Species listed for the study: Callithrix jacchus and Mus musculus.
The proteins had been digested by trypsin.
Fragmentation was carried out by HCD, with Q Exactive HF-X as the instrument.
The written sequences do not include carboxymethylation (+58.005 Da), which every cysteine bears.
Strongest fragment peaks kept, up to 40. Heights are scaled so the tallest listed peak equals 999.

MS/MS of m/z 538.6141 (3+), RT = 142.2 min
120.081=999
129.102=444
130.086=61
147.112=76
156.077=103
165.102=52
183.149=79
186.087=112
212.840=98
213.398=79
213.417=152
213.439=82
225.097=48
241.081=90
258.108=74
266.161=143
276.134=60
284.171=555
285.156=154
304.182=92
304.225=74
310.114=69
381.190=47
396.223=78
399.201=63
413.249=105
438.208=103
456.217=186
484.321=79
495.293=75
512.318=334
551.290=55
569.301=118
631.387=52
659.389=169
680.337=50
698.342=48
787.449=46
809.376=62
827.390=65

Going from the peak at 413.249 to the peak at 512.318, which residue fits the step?
Measured gap 99.069 versus residue mass 99.068: a match to valine (V).

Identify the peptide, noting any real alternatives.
{"KVGQVFQEELGN(deam)HK": 0.99}

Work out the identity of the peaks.
120.081 = Imm-F | 129.102 = y1-H2O | 130.086 = y1-NH3 | 147.112 = y1 | 186.087 = int GQ | 258.108 = int QE | 266.161 = y2-H2O | 276.134 = int FQ | 284.171 = y2 | 285.156 = y5(2+) | 310.114 = int GN(deam)H | 381.190 = y3-H2O | 396.223 = b4-NH3 | 399.201 = y3 | 413.249 = b4 | 438.208 = y4-H2O | 456.217 = y4 | 484.321 = a5 | 495.293 = b5-NH3 | 512.318 = b5 | 569.301 = y5 | 631.387 = a6 | 659.389 = b6 | 680.337 = y6-H2O | 698.342 = y6 | 787.449 = b7 | 809.376 = y7-H2O | 827.390 = y7